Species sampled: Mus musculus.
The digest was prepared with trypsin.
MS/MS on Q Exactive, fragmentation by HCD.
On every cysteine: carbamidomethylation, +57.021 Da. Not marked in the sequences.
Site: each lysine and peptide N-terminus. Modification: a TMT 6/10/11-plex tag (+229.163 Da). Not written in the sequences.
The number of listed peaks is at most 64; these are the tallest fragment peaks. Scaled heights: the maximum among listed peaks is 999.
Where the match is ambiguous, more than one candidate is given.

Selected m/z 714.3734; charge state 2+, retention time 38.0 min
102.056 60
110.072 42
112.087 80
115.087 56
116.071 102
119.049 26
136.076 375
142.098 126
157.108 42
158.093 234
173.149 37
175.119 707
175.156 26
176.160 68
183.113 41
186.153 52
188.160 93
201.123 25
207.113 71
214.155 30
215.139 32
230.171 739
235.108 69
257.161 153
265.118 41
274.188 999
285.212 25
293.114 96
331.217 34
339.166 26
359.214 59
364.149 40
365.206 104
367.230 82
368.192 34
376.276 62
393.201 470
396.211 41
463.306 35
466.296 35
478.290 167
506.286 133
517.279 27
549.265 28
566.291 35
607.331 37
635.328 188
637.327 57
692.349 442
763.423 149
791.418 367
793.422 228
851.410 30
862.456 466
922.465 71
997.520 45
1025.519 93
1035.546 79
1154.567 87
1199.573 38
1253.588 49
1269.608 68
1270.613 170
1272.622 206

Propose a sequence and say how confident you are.
* M(+31.99)IEGVAYEVR 0.90

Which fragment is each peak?
y1 at 175.119 | y2 at 274.188 | y4 at 566.291 | y5 at 637.327 | y7 at 793.422 | y8 at 922.465 | y9 at 1035.546 | b1 at 393.201 | b2 at 506.286 | b3 at 635.328 | b4 at 692.349 | b5 at 791.418 | b6 at 862.456 | b7 at 1025.519 | b8 at 1154.567 | y1-H2O at 157.108 | y1-NH3 at 158.093 | y2-NH3 at 257.161 | y4-NH3 at 549.265 | a1 at 365.206 | a2 at 478.290 | a3 at 607.331 | a5 at 763.423 | a7 at 997.520 | internal AY-CO at 207.113 | internal AY at 235.108 | internal YE-CO at 265.118 | internal YE at 293.114 | internal AYE at 364.149 | immonium E at 102.056 | immonium R-NH3 at 112.087 | immonium Y at 136.076 | cleaved tag at 230.171